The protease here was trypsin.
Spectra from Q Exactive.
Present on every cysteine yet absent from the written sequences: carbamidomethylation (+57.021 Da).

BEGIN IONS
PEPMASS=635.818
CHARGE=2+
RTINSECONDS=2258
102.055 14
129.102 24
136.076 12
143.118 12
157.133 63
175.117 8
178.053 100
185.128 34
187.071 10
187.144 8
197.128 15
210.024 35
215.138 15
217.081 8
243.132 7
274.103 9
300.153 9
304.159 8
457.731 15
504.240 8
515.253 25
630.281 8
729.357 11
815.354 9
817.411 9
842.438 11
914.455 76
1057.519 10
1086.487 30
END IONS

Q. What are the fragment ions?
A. 175.117 is y1 | 304.159 is y2 | 504.240 is y4 | 817.411 is y7 | 914.455 is y8 | 457.731 is y8^2 | 515.253 is y9^2 | 1086.487 is y10 | 185.128 is b2 | 157.133 is a2 | 215.138 is int EL-CO | 243.132 is int EL | 102.055 is imm E

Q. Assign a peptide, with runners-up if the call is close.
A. ALGDPAELAEER (99%)

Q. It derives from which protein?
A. ATP-dependent DNA helicase (RAM_04075, A0A9R0NRL6), residues 640 to 651.

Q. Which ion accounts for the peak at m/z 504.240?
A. Peak at m/z 504.240, assigned y4: the last 4 residues (AEER), charge 1+.